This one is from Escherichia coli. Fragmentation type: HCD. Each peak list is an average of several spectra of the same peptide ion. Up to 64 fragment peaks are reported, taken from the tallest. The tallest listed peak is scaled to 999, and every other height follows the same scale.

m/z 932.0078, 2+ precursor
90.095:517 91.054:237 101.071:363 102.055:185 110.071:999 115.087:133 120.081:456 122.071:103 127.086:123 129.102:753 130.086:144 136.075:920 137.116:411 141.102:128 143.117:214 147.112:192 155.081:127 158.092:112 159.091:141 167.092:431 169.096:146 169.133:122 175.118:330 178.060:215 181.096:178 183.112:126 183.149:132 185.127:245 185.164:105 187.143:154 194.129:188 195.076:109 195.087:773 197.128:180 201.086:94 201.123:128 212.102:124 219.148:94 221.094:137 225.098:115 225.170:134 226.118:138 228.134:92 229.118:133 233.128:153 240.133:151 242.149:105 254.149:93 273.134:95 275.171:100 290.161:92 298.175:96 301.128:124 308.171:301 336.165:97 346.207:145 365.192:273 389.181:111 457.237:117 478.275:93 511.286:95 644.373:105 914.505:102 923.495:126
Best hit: GHLGISVLGN[Deamidated]GGGVGLQAGAK (prob. 90%)
Modified residues: deamidation on N10
Molecular formula: C80H135N25O26
Calculated mass: 1862.0010 Da
Matched intensity: 39%
Cleavages seen: 9 of 20
From protein: Protein TraG (traG, P33790)
Protein positions: 631-651
Taxon: Escherichia coli
Peak identities:
- imm. H, 110.071
- b2, 195.087
- y1-H2O, 129.102
- a2, 167.092
- imm. Q, 101.071
- b3, 308.171
- b4, 365.192
- y1, 147.112
- y4, 346.207
- y1-NH3, 130.086
- y2-NH3, 201.123
- precursor-NH3^2, 923.495
- y5-NH3, 457.237
- y7, 644.373
- y11, 914.505
- y3, 275.171
- b5, 478.275
- b3-H2O, 290.161